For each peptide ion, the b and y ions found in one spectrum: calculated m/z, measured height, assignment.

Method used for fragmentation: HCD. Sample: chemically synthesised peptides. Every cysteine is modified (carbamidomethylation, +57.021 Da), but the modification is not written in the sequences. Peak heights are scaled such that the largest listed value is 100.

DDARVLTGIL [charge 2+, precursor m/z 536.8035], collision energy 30
(132.102 37) = y1
(231.061 2) = b2
(245.186 6) = y2
(386.203 2) = b7++
(403.255 1) = y4
(414.714 7) = b8++
(458.199 3) = b4
(557.268 3) = b5
(670.352 12) = b6
(771.400 10) = b7
(828.421 100) = b8
(842.546 1) = y8
(941.505 44) = b9

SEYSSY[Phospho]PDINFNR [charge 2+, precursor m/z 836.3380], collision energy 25
(175.119 6) = y1
(217.082 23) = b2
(289.162 4) = y2
(380.145 12) = b3
(436.230 4) = y3
(467.177 6) = b4
(550.273 13) = y4
(603.253 5) = y9++
(646.769 4) = y10++
(663.357 7) = y5
(728.301 29) = y11++
(875.437 100) = y7
(1118.467 18) = y8
(1205.499 17) = y9
(1292.531 24) = y10

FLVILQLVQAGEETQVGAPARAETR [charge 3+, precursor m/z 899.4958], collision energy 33
(175.119 10) = y1
(261.160 100) = b2
(276.167 35) = y2
(360.228 60) = b3
(400.722 3) = y7++
(464.752 3) = y9++
(473.312 22) = b4
(476.246 4) = y4
(514.286 3) = y10++
(578.315 2) = y11++
(586.396 7) = b5
(628.839 11) = y12++
(693.360 9) = y13++
(714.455 7) = b6
(757.882 3) = y14++
(786.392 31) = y15++
(800.437 4) = y7
(821.911 36) = y16++
(827.539 4) = b7
(871.474 2) = y8
(885.940 46) = y17++
(928.496 3) = y9
(935.474 77) = y18++
(992.016 52) = y19++
(1027.564 2) = y10
(1056.046 62) = y20++
(1112.588 62) = y21++
(1169.130 36) = y22++
(1218.664 22) = y23++
(1256.671 2) = y12

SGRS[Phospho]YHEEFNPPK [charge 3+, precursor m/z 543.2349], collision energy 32
(147.113 15) = y1
(228.134 4) = y4++
(244.166 52) = y2
(341.218 100) = y3
(384.645 9) = b6++
(449.166 4) = b7++
(455.261 9) = y4
(499.241 13) = y8++
(513.688 17) = b8++
(587.222 14) = b9++
(602.330 15) = y5
(631.224 4) = b5
(644.243 23) = b10++
(731.372 28) = y6
(768.282 4) = b6
(860.415 46) = y7

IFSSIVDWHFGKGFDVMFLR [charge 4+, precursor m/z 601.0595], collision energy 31
(175.119 18) = y1
(261.160 45) = b2
(288.203 2) = y2
(333.194 2) = y5++
(348.192 2) = b3
(435.271 11) = y3
(485.252 6) = y12+++
(547.278 9) = y13+++
(556.800 3) = y9++
(566.312 24) = y4
(585.310 9) = y10++
(585.621 6) = y14+++
(618.643 20) = y15+++
(656.322 18) = b17+++
(658.845 26) = y11++
(665.380 34) = y5
(685.349 14) = y17+++
(714.359 24) = y18+++
(727.374 58) = y12++
(780.407 22) = y6
(820.414 59) = y13++
(877.927 70) = y14++
(918.459 7) = b16++
(927.476 100) = y7
(984.003 28) = y16++
(984.497 67) = y8
(1027.520 27) = y17++
(1071.036 10) = y18++
(1112.592 6) = y9
(1169.614 20) = y10
(1316.682 16) = y11

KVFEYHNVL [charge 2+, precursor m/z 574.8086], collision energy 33
(132.102 11) = y1
(228.171 14) = b2
(231.170 6) = y2
(402.706 40) = b6++
(459.727 100) = b7++
(482.272 17) = y4
(509.261 6) = b8++
(645.336 11) = y5
(667.345 17) = b5
(774.378 6) = y6
(804.404 29) = b6
(918.447 12) = b7
(921.446 23) = y7
(1020.515 11) = y8

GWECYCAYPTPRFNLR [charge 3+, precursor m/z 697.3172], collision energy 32
(175.119 16) = y1
(244.108 70) = b2
(373.151 9) = b3
(401.738 4) = y6++
(402.246 3) = y3
(452.262 2) = y7++
(500.788 29) = y8++
(533.181 2) = b4
(549.314 2) = y4
(582.320 29) = y9++
(617.838 37) = y10++
(697.854 100) = y11++
(779.385 71) = y12++
(802.468 2) = y6
(859.401 100) = y13++
(923.922 97) = y14++
(1000.569 5) = y8

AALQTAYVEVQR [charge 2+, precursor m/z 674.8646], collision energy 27
(143.081 7) = b2
(175.119 7) = y1
(256.166 20) = b3
(303.178 9) = y2
(384.224 12) = b4
(397.214 2) = y6++
(402.246 11) = y3
(485.272 8) = b5
(531.289 29) = y4
(547.285 7) = y9++
(556.309 6) = b6
(603.828 4) = y10++
(630.357 38) = y5
(719.372 3) = b7
(793.420 72) = y6
(818.441 2) = b8
(864.457 63) = y7
(947.483 4) = b9
(965.505 100) = y8
(1093.564 31) = y9
(1206.648 4) = y10

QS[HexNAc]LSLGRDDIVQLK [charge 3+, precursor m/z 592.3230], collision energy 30
(147.113 59) = y1
(260.197 100) = y2
(388.255 55) = y3
(487.324 33) = y4
(522.296 40) = y9++
(578.838 28) = y10++
(600.408 48) = y5
(622.354 64) = y11++
(678.896 42) = y12++
(715.435 13) = y6
(1043.584 15) = y9
(1243.700 16) = y11
(1356.785 8) = y12

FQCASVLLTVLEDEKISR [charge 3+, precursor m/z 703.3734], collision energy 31
(175.119 12) = y1
(262.151 16) = y2
(276.134 96) = b2
(374.203 3) = y6++
(375.235 13) = y3
(436.165 21) = b3
(438.725 3) = y7++
(495.267 18) = y8++
(503.330 16) = y4
(507.202 3) = b4
(544.801 9) = y9++
(594.234 2) = b5
(595.325 22) = y10++
(632.373 31) = y5
(651.867 22) = y11++
(693.302 5) = b6
(708.409 26) = y12++
(747.400 32) = y6
(757.943 10) = y13++
(801.459 22) = y14++
(806.387 5) = b7
(836.978 20) = y15++
(876.442 62) = y7
(916.993 38) = y16++
(919.471 3) = b8
(989.526 100) = y8
(1088.595 48) = y9
(1189.642 89) = y10
(1302.726 49) = y11
(1415.810 28) = y12
(1514.879 4) = y13
(1601.911 6) = y14

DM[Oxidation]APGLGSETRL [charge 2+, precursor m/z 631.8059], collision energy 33
(263.070 100) = b2
(288.203 2) = y2
(334.107 27) = b3
(389.251 10) = y3
(465.256 47) = y9++
(488.181 2) = b5
(500.775 11) = y10++
(518.293 2) = y4
(601.265 2) = b6
(605.325 5) = y5
(662.347 29) = y6
(775.431 6) = y7
(832.452 15) = y8
(929.505 71) = y9
(1000.542 15) = y10

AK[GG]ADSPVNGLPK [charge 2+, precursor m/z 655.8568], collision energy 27
(147.113 7) = y1
(244.166 35) = y2
(314.182 26) = b2
(385.219 11) = b3
(414.271 4) = y4
(500.246 7) = b4
(528.314 3) = y5
(587.278 6) = b5
(620.338 22) = y11++
(724.435 20) = y7
(783.400 3) = b7
(811.467 15) = y8
(926.494 29) = y9
(954.464 3) = b9
(997.531 100) = y10
(1067.548 18) = b10

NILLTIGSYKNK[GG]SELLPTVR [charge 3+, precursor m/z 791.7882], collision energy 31
(175.119 10) = y1
(228.134 76) = b2
(274.187 2) = y2
(341.218 61) = b3
(375.235 1) = y3
(454.302 9) = b4
(472.288 52) = y4
(555.350 8) = b5
(578.838 2) = y9++
(585.372 15) = y5
(635.859 1) = y10++
(698.456 12) = y6
(699.907 12) = y11++
(730.417 2) = b12++
(781.438 9) = y12++
(824.954 18) = y13++
(827.499 12) = y7
(853.465 93) = y14++
(910.007 51) = y15++
(914.531 22) = y8
(951.538 6) = b16++
(960.531 100) = y16++
(1000.065 1) = b17++
(1017.073 75) = y17++
(1073.615 67) = y18++
(1156.668 5) = y9
(1270.711 12) = y10
(1398.806 3) = y11
(1561.870 1) = y12
(1705.923 2) = y14

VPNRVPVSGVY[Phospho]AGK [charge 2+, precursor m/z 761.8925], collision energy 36
(147.113 44) = y1
(197.128 11) = b2
(204.134 100) = y2
(275.171 74) = y3
(381.735 2) = b7++
(425.251 9) = b8++
(453.761 31) = b9++
(467.272 79) = b4
(503.296 15) = b10++
(518.201 83) = y4
(566.341 58) = b5
(606.810 9) = y11++
(617.269 12) = y5
(624.810 18) = b11++
(660.329 1) = b12++
(663.394 24) = b6
(663.832 8) = y12++
(674.291 25) = y6
(712.358 59) = y13++
(761.323 48) = y7
(762.462 37) = b7
(849.494 20) = b8
(860.391 4) = y8
(906.516 59) = b9
(957.444 48) = y9
(1005.584 57) = b10
(1056.513 7) = y10
(1248.614 13) = b11
(1319.651 10) = b12
(1326.657 4) = y12
(1376.672 13) = b13
(1423.709 2) = y13